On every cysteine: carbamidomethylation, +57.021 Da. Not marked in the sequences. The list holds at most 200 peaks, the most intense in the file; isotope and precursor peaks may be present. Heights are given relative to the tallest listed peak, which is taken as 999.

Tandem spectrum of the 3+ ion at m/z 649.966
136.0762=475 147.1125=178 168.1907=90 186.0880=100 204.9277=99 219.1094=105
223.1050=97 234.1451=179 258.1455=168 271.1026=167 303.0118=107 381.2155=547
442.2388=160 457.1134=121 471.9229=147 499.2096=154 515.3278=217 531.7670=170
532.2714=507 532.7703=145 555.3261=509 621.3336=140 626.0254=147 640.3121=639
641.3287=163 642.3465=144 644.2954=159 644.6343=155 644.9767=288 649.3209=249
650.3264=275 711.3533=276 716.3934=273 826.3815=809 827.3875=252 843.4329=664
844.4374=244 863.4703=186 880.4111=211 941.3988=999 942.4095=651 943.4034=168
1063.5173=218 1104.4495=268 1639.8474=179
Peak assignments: [(147.1125, "y1 +K"), (234.1451, "y2 +S"), (381.2155, "y3 +F"), (640.3121, "y5 +MQ"), (711.3533, "y6 +A"), (826.3815, "y7 +D"), (941.3988, "y8 +D"), (1104.4495, "y9 +Y"), (442.2388, "b4"), (555.3261, "b5 +I"), (642.3465, "b6 +S"), (843.4329, "b8 +SN"), (186.0880, "internal QG"), (136.0762, "immonium Y"), (827.3875, "y7 M+1"), (844.4374, "b8 M+1"), (942.4095, "y8 M+1")]
Match: KQGQISSNYDDAMQFSK with an M+1 precursor
Certainty: 75%
Lower-ranked matches: KQGQISSN[+0.9840]YDDAMQFSK, probability 10%
Observed mass: 1946.876 Da (M+1 peak)

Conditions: The sample was obtained from Homo sapiens. The sample: strain: U2OS; extract: His10-SUMO-2 conjugate purification (denaturing). Fragment ions were generated by HCD.